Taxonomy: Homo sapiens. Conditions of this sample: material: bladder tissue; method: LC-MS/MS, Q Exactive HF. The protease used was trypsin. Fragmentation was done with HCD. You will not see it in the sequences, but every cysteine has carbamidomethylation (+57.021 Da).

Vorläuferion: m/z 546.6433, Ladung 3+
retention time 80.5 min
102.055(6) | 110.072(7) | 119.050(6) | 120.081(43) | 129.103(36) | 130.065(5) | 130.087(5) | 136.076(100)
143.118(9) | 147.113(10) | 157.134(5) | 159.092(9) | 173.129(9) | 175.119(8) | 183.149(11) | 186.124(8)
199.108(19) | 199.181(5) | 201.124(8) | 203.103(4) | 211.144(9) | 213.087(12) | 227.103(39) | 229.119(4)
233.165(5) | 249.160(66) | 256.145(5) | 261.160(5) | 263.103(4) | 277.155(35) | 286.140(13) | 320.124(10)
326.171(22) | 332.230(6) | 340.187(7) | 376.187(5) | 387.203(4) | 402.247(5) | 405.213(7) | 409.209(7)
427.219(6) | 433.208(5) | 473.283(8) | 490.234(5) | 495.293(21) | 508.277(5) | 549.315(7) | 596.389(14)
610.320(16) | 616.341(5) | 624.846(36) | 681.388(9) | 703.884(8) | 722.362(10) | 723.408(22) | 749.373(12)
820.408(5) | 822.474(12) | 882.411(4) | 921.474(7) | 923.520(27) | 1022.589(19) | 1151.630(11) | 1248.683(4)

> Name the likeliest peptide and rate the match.
YLLPEVTVLDYGKK
Estimated confidence: 0.99

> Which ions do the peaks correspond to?
147.113  y1
332.230  y3
495.293  y4
610.320  y5
723.408  y6
822.474  y7
923.520  y8
1022.589  y9
1151.630  y10
1248.683  y11
624.846  y11^2+
681.388  y12^2+
277.155  b2
616.341  b5
129.103  y1-H2O
130.087  y1-NH3
249.160  a2
173.129  int VT-CO
183.149  int LP-CO
186.124  int GK
199.108  int PE-CO
201.124  int VT
211.144  int LP
227.103  int PE
229.119  int EV
326.171  int PEV
340.187  int LPE
427.219  int PEVT
102.055  imm E
136.076  imm Y

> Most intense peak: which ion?
At m/z 136.076: imm Y, corresponding to the immonium ion of tyrosine.

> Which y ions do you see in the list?
y1, y3, y4, y5, y6, y7, y8, y9, y10, y11 and y12.